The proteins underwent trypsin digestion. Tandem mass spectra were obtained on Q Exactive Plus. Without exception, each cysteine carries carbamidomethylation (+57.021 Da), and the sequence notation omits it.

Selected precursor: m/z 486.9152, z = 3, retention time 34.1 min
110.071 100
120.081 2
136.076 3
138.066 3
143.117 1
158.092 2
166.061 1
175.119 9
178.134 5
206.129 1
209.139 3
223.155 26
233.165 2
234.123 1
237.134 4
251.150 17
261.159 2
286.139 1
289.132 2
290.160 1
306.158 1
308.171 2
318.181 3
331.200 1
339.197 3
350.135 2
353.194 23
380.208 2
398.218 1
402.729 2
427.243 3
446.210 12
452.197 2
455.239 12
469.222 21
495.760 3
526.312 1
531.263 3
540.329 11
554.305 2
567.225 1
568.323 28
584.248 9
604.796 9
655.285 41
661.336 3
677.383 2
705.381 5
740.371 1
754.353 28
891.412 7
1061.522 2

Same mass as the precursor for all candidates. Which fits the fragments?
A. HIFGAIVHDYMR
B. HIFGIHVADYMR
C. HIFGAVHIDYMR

B

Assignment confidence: 99%
Matched peaks: [(110.071, "immonium H"), (120.081, "immonium F"), (136.076, "immonium Y"), (158.092, "y1-NH3"), (175.119, "y1"), (209.139, "internal HV-CO"), (223.155, "a2"), (233.165, "internal IF-CO"), (237.134, "internal HV"), (251.150, "b2"), (261.159, "internal IF"), (286.139, "internal VAD"), (289.132, "y2-NH3"), (306.158, "y2"), (308.171, "internal GIH"), (318.181, "internal IFG"), (350.135, "internal ADY"), (353.194, "b6 2+"), (380.208, "b3-H2O"), (398.218, "b3"), (402.729, "b7 2+"), (427.243, "a4"), (446.210, "y7 2+"), (452.197, "y3-NH3"), (455.239, "b4"), (469.222, "y3"), (495.760, "b9 2+"), (531.263, "y9 2+"), (540.329, "a5"), (567.225, "y4-NH3"), (568.323, "b5"), (584.248, "y4"), (604.796, "y10 2+"), (655.285, "y5"), (661.336, "y11 2+"), (677.383, "a6"), (705.381, "b6"), (754.353, "y6"), (891.412, "y7"), (1061.522, "y9")]